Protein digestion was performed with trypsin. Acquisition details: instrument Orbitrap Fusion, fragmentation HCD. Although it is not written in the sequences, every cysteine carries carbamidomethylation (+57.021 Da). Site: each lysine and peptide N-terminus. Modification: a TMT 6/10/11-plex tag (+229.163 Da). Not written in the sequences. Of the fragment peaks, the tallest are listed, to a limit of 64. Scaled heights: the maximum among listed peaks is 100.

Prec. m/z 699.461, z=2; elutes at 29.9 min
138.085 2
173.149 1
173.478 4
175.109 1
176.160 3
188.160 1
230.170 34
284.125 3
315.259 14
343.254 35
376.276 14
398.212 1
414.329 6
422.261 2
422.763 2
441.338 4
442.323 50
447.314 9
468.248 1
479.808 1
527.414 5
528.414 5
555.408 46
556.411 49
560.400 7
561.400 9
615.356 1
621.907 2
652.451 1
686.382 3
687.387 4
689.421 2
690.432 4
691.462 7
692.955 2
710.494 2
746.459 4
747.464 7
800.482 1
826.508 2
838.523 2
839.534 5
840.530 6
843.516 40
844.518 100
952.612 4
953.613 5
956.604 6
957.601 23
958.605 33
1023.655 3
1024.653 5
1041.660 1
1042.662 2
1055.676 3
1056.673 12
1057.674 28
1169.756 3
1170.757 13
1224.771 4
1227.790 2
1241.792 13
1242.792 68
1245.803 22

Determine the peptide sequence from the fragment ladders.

In neutral form, the 2+ precursor at m/z 699.461 has a mass of 1396.907 Da.

y-ion ladder, read starting at the C-terminus, from H2O plus a proton (19.018):
y1 376.276: +357.258 = K(+229.16)
y2 447.314: +71.038 = A
y3 560.400: +113.086 = L/I
y5 746.459: +186.059 = possibly A + D, or E + G (order not shown)
y6 843.516: +97.057 = P
y7 956.604: +113.088 = L/I
y8 1055.676: +99.072 = V
MH+ - last y ion: 342.24 = L/I with the terminal +229.16

From the N-terminus, the b series, with one proton (1.007) as its origin:
b1 343.254: +342.247 = L/I with the terminal +229.16
b2 442.323: +99.069 = V
b3 555.408: +113.085 = L/I
b ion 838.523: +283.115 = possibly P + W (order not shown)
Subtracting water and the last b ion from MH+: 541.38 = a gap (residues unknown)

Result: LVLP[gap 186.059]LAK, incomplete where a mass is shown. Each L may be isoleucine.

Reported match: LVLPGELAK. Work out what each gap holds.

The gap of 186.059 is GE, calculated 186.064.
Calculated mass 1396.906 Da; observed 1396.907 Da.

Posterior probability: 99%
Matched peaks: 376.276 -> y1 +K, 447.314 -> y2 +A, 560.400 -> y3 +L, 746.459 -> y5 +GE, 843.516 -> y6 +P, 422.261 -> y6^2, 956.604 -> y7 +L, 1055.676 -> y8 +V, 343.254 -> b1 +L, 442.323 -> b2 +V, 555.408 -> b3 +L, 838.523 -> b6 +PGE, 315.259 -> a1, 414.329 -> a2, 527.414 -> a3, 284.125 -> int PGE, 468.248 -> int PGELA, 230.170 -> cleaved tag